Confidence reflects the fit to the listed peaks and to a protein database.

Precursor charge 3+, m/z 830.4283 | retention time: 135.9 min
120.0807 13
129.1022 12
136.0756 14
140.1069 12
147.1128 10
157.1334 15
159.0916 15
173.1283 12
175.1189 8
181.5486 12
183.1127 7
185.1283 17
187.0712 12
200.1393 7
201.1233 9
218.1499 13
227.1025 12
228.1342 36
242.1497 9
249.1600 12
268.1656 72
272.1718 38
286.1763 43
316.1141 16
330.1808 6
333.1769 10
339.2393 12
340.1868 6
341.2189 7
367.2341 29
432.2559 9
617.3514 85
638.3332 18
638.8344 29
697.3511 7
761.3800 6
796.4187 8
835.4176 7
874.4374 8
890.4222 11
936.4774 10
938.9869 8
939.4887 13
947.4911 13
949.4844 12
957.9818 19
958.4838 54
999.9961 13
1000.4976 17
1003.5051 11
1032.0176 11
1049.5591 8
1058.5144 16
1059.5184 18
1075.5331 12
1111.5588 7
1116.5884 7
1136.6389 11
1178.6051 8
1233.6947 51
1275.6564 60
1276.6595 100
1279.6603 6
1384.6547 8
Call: LNISFPATGC(+57.02)QK(+56.03)LIEVDDERK (prob. 30%)
Fragment assignments:
mz,ion
228.13,b2
957.98,y16^2
120.08,imm. F
129.10,y1-H2O
890.42,y7
1003.51,y8
147.11,y1
432.26,y3
200.14,a2
1116.59,y9
341.22,b3
761.38,y6

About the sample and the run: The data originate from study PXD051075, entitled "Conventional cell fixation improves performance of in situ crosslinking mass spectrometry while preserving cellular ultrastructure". Species listed for the study: Escherichia coli and Homo sapiens. Experimental condition: strain: A549; material: cells; treatment: no fixation; dose: 1 mM labeling reagent; time: 30 min labeling; medium: Ham's F-12K with 10% FBS. The digest was prepared with trypsin. Note that the data were acquired on Orbitrap Eclipse with HCD fragmentation.